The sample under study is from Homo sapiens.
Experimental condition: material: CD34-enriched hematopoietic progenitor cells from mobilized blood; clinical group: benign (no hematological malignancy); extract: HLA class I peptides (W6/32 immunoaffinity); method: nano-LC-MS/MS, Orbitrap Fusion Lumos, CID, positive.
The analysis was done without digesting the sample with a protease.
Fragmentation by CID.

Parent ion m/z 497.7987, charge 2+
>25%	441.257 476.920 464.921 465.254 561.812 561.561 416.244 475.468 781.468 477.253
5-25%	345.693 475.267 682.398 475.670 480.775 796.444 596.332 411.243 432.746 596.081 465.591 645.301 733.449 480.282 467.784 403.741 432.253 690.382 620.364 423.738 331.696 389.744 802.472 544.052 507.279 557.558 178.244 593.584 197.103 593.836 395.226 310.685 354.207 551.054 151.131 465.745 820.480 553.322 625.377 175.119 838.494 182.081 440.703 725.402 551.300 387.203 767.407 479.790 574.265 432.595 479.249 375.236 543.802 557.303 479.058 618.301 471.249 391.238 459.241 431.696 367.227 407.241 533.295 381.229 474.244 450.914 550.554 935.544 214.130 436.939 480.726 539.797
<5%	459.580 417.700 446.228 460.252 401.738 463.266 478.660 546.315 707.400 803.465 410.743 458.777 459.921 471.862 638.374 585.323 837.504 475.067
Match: GRVGHLLSR (0.90)
Molecular formula: C42H75N17O11 | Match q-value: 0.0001 | Organism: Homo sapiens
Fragment assignments: 175.119 (y(1)); 197.103 (b(2)-NH3); 214.130 (b(2)); 310.685 (b(6)++); 367.227 (b(7)++); 375.236 (y(3)); 391.238 (y(7)++); 401.738 (b(8)-H2O++); 410.743 (b(8)++); 507.279 (b(5)); 620.364 (b(6)); 625.377 (y(5)); 682.398 (y(6)); 733.449 (b(7)); 781.468 (y(7)); 802.472 (b(8)-H2O); 820.480 (b(8))